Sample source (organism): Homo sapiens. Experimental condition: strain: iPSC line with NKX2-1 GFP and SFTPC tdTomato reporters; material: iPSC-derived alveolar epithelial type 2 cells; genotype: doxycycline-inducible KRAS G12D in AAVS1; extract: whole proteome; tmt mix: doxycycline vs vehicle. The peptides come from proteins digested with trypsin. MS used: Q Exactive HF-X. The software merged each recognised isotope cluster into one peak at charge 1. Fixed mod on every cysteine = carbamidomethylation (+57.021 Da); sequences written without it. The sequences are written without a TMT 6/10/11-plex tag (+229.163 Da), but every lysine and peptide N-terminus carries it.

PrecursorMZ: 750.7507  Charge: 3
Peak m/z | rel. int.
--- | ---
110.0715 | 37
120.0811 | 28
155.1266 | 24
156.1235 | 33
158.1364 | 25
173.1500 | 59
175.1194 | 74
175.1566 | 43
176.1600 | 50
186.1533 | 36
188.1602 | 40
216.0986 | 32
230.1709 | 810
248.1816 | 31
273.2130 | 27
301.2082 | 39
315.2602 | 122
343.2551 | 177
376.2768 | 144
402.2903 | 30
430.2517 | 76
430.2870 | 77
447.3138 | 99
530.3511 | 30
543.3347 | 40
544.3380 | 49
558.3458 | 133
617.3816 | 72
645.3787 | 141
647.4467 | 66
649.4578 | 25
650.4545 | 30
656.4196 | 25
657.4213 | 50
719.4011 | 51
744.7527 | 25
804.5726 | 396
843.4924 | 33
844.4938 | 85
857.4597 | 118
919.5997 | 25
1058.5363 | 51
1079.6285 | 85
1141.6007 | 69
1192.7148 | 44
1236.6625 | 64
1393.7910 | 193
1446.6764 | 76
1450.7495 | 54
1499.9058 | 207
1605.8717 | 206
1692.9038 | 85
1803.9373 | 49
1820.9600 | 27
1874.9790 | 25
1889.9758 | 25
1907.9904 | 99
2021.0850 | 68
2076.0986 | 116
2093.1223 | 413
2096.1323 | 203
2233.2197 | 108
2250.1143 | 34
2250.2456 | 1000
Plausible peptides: {"LSQSPDSNLCDKAK": "confident, 99%"}
Monoisotopic mass: 2249.2294 Da | Bonds covered: 11 of 13 | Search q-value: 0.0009 | Precursor neutral mass: 2249.230 Da | Order not shown by the fragments: P5-D6, S7-N8
Peaks accounted for: tag ion at 230.1709 | a1 at 315.2602 | b1 at 343.2551 | y1 at 376.2768 | a2 at 402.2903 | b2 at 430.2870 | y2 at 447.3138 | a3 at 530.3511 | b3 at 558.3458 | a4 at 617.3816 | b4 at 645.3787 | parent-H2O^3 at 744.7527 | y3 at 804.5726 | b6 at 857.4597 | y4 at 919.5997 | b8 at 1058.5363 | y5 at 1079.6285 | y6 at 1192.7148 | y8 at 1393.7910 | b11 at 1446.6764 | y10 at 1605.8717 | y11 at 1692.9038 | b12 at 1803.9373 | y12 at 1820.9600 | b13 at 1874.9790 | y13-H2O at 1889.9758 | y13 at 1907.9904 | parent at 2250.2456